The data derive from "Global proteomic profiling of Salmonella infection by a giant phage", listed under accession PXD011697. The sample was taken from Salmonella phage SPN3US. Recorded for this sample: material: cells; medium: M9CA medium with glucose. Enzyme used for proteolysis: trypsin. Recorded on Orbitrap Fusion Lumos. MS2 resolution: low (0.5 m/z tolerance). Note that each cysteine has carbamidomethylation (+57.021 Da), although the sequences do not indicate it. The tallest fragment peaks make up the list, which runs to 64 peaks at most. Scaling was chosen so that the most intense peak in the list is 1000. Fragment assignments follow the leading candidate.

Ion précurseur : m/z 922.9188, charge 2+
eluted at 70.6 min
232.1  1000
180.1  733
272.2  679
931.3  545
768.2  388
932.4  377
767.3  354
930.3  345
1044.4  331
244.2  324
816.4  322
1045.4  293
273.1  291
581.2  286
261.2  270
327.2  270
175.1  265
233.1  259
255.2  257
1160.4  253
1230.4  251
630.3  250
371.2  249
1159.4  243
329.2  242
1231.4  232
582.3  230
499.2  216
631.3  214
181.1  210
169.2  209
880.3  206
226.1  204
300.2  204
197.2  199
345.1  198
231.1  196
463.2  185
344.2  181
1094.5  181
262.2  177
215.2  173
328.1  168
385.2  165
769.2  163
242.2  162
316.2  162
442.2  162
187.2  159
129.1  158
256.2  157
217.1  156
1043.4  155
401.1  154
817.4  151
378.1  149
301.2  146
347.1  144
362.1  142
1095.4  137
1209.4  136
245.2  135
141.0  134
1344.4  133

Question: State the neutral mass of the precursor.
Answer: Mass (neutral) 1843.823 Da, computed as (m/z − 1.00728) × 2.

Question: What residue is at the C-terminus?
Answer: The residue is arginine (R).

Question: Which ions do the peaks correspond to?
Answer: {"y1": 175.1, "y2": 232.1, "y3": 347.1, "y5": 581.2, "y7": 767.3, "y8": 930.3, "y9": 1043.4, "b3": 273.1, "y3-H2O": 329.2, "b2-H2O": 141.0, "b4-NH3": 385.2}

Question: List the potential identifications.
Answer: GTNETLADLYGESFDGR - almost certain, 99%